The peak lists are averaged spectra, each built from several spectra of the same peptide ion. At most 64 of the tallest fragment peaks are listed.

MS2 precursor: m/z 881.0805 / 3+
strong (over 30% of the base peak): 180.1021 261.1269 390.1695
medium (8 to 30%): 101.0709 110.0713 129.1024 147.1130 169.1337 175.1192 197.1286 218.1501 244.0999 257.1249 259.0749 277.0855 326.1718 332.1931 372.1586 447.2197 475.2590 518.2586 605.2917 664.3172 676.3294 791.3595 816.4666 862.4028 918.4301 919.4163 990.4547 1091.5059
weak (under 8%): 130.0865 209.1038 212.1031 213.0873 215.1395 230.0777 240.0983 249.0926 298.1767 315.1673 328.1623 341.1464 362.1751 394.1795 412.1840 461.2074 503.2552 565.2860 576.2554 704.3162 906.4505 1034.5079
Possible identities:
#1 LM(+15.99)EIAQQQHAQQQTAGADASAN(+0.98)NAK 90%
#2 LM(+15.99)EIAQQQHAQQQTAGADASANN(+0.98)AK 10%
Elemental formula: C106H173N35O42S
Bond coverage: 15 of 24
Protein match: Chaperone protein DnaK (dnaK, P0A6Y8)
Protein positions: 598-622
Organism: Escherichia coli
Fragment annotation under the best match: immonium Q 101.07 | immonium H 110.07 | y1-H2O 129.10 | y1-NH3 130.09 | y1 147.11 | b2-CH4SO 197.13 | internal HA 209.10 | y2 218.15 | internal N(+0.98)N 230.08 | internal M(+15.99)E-CO 249.09 | internal QQ 257.12 | internal M(+15.99)E-H2O 259.07 | b2 261.13 | internal M(+15.99)E 277.09 | y3-NH3 315.17 | b3-CH4SO 326.17 | internal AQQ 328.16 | y3 332.19 | a3 362.18 | b3-H2O 372.16 | b3 390.17 | internal QQH 394.18 | y4 447.22 | internal M(+15.99)EIA 461.21 | a4 475.26 | b4 503.26 | y5 518.26 | y6 605.29 | y7 676.33 | y8 791.36 | y9 862.40 | y10 919.42 | y11 990.45 | y12 1091.51

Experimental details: The origin of the sample is Escherichia coli. Fragmentation technique: HCD.